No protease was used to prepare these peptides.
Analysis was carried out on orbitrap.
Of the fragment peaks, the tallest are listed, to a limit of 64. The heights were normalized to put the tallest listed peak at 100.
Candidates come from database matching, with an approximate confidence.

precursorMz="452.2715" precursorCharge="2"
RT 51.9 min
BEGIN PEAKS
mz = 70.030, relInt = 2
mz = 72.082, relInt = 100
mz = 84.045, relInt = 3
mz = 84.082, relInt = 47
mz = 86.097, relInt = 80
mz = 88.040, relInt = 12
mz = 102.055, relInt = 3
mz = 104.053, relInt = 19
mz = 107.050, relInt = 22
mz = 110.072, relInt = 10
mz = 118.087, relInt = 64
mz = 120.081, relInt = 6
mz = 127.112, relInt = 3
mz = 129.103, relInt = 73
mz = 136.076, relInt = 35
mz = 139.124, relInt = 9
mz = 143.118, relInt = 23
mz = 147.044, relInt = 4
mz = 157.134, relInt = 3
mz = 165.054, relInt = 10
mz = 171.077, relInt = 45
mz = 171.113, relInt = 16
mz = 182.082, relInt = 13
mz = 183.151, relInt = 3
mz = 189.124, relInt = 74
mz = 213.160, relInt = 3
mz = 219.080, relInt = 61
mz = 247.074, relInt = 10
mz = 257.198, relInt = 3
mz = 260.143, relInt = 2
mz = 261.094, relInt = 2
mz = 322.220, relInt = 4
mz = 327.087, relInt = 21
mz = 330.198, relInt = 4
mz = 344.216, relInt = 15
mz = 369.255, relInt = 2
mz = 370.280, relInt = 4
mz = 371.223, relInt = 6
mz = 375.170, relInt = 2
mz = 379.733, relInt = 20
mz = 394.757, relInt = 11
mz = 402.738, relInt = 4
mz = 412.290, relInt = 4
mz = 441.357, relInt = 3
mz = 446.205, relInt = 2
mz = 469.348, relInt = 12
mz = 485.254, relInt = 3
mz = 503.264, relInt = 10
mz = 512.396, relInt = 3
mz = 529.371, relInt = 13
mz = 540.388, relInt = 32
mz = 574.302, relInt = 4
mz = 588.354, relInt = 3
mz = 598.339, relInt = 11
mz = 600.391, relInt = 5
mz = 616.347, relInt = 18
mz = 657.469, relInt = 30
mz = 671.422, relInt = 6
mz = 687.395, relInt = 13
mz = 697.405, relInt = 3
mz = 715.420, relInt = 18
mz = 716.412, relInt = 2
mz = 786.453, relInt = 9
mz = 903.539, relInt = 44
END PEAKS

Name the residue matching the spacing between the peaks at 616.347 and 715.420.
The residue matching the gap of 99.073 is valine (V), residue mass 99.068.

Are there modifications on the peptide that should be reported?
No reportable modification.

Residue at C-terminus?
V (valine).

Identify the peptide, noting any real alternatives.
* DMKKIVAV, 0.99

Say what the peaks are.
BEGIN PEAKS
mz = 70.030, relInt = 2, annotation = ?
mz = 72.082, relInt = 100, annotation = immonium V
mz = 84.045, relInt = 3, annotation = ?
mz = 84.082, relInt = 47, annotation = immonium K-NH3
mz = 86.097, relInt = 80, annotation = immonium L/I
mz = 88.040, relInt = 12, annotation = a1
mz = 102.055, relInt = 3, annotation = ?
mz = 104.053, relInt = 19, annotation = immonium M
mz = 107.050, relInt = 22, annotation = ?
mz = 110.072, relInt = 10, annotation = ?
mz = 118.087, relInt = 64, annotation = y1
mz = 120.081, relInt = 6, annotation = ?
mz = 127.112, relInt = 3, annotation = ?
mz = 129.103, relInt = 73, annotation = ?
mz = 136.076, relInt = 35, annotation = ?
mz = 139.124, relInt = 9, annotation = ?
mz = 143.118, relInt = 23, annotation = ?
mz = 147.044, relInt = 4, annotation = ?
mz = 157.134, relInt = 3, annotation = ?
mz = 165.054, relInt = 10, annotation = ?
mz = 171.077, relInt = 45, annotation = ?
mz = 171.113, relInt = 16, annotation = y2-H2O
mz = 182.082, relInt = 13, annotation = ?
mz = 183.151, relInt = 3, annotation = ?
mz = 189.124, relInt = 74, annotation = y2
mz = 213.160, relInt = 3, annotation = internal IV
mz = 219.080, relInt = 61, annotation = a2
mz = 247.074, relInt = 10, annotation = b2
mz = 257.198, relInt = 3, annotation = internal KK
mz = 260.143, relInt = 2, annotation = internal MK
mz = 261.094, relInt = 2, annotation = ?
mz = 322.220, relInt = 4, annotation = ?
mz = 327.087, relInt = 21, annotation = ?
mz = 330.198, relInt = 4, annotation = ?
mz = 344.216, relInt = 15, annotation = ?
mz = 369.255, relInt = 2, annotation = ?
mz = 370.280, relInt = 4, annotation = internal KKI
mz = 371.223, relInt = 6, annotation = ?
mz = 375.170, relInt = 2, annotation = b3
mz = 379.733, relInt = 20, annotation = ?
mz = 394.757, relInt = 11, annotation = y7++
mz = 402.738, relInt = 4, annotation = ?
mz = 412.290, relInt = 4, annotation = internal KIVA
mz = 441.357, relInt = 3, annotation = ?
mz = 446.205, relInt = 2, annotation = ?
mz = 469.348, relInt = 12, annotation = internal KKIV
mz = 485.254, relInt = 3, annotation = b4-H2O
mz = 503.264, relInt = 10, annotation = b4
mz = 512.396, relInt = 3, annotation = ?
mz = 529.371, relInt = 13, annotation = y5
mz = 540.388, relInt = 32, annotation = ?
mz = 574.302, relInt = 4, annotation = ?
mz = 588.354, relInt = 3, annotation = a5
mz = 598.339, relInt = 11, annotation = b5-H2O
mz = 600.391, relInt = 5, annotation = ?
mz = 616.347, relInt = 18, annotation = b5
mz = 657.469, relInt = 30, annotation = y6
mz = 671.422, relInt = 6, annotation = ?
mz = 687.395, relInt = 13, annotation = ?
mz = 697.405, relInt = 3, annotation = b6-H2O
mz = 715.420, relInt = 18, annotation = b6
mz = 716.412, relInt = 2, annotation = ?
mz = 786.453, relInt = 9, annotation = b7
mz = 903.539, relInt = 44, annotation = precursor
END PEAKS